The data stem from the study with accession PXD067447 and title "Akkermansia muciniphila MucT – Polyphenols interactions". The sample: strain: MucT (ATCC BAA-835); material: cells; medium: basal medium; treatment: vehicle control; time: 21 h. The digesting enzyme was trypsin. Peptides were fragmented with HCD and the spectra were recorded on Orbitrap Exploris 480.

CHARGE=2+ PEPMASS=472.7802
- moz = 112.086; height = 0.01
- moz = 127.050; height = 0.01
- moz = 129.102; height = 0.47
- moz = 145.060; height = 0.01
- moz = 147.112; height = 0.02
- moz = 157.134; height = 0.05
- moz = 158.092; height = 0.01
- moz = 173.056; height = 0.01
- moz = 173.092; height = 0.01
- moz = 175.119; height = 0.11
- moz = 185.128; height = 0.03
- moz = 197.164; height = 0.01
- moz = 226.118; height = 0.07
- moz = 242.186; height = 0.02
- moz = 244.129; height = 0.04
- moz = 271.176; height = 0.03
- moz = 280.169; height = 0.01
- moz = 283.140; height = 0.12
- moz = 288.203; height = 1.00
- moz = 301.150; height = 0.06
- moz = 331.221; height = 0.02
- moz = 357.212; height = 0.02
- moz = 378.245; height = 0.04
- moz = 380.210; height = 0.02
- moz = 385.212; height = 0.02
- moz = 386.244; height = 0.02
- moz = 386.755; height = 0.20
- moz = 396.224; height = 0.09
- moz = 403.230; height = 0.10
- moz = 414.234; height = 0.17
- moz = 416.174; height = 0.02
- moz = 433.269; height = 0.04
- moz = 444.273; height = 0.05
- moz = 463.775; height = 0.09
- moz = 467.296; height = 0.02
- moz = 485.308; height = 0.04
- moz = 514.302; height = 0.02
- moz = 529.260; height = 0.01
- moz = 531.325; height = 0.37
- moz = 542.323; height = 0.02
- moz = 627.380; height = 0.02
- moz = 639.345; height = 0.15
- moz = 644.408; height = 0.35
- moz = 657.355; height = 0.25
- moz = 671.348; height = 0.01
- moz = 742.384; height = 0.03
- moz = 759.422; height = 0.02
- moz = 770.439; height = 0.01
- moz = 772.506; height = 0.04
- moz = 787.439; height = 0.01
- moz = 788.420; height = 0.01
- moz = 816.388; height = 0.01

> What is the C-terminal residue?
That is arginine (R).

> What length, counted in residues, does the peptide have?
Number of residues: 8.

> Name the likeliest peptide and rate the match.
#1 GDKIKDIR, probability 0.99

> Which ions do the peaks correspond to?
112.09,immonium R-NH3
145.06,a2
158.09,y1-NH3
173.06,b2
175.12,y1
242.19,int KI
244.13,int DK
271.18,y2-NH3
283.14,b3-H2O
288.20,y2
301.15,b3
357.21,int DKI
378.25,y6-NH3^2
386.76,y6^2
396.22,b4-H2O
403.23,y3
414.23,b4
444.27,y7^2
463.78,parent-H2O^2
485.31,int DKIK
514.30,y4-NH3
531.33,y4
627.38,y5-NH3
639.35,b6-H2O
644.41,y5
657.36,b6
770.44,b7
772.51,y6

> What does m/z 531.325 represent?
The signal at m/z 531.325 is annotated y4: the last 4 residues (KDIR), charge 1+.

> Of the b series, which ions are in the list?
b2, b3, b4, b6 and b7.